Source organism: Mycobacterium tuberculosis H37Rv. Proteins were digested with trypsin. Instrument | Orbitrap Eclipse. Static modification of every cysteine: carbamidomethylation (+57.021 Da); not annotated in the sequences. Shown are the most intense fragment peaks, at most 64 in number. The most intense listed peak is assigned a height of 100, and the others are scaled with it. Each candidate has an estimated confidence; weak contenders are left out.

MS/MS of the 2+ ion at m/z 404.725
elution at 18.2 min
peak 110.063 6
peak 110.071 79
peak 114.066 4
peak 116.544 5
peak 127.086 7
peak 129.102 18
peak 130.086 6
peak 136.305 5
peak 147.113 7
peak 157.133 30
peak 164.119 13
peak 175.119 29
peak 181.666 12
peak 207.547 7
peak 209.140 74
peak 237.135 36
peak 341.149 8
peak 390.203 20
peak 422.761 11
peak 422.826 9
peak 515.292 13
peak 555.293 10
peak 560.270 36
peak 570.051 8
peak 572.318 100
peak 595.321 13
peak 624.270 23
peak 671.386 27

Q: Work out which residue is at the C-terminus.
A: Arginine, symbol R.

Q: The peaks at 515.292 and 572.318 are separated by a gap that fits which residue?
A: A difference of 57.026 is observed; it matches glycine (G), residue mass 57.021.

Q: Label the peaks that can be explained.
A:
  175.119 y1+
  515.292 y5+
  572.318 y6+
  671.386 y7+
  237.135 b2+
  555.293 y6-NH3+
  209.140 a2+
  110.071 imm(H)

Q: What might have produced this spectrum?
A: HVGPTAAR (prob. 0.98)

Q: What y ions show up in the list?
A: y1, y5, y6 and y7.

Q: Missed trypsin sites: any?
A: The peptide contains none.

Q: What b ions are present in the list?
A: b2.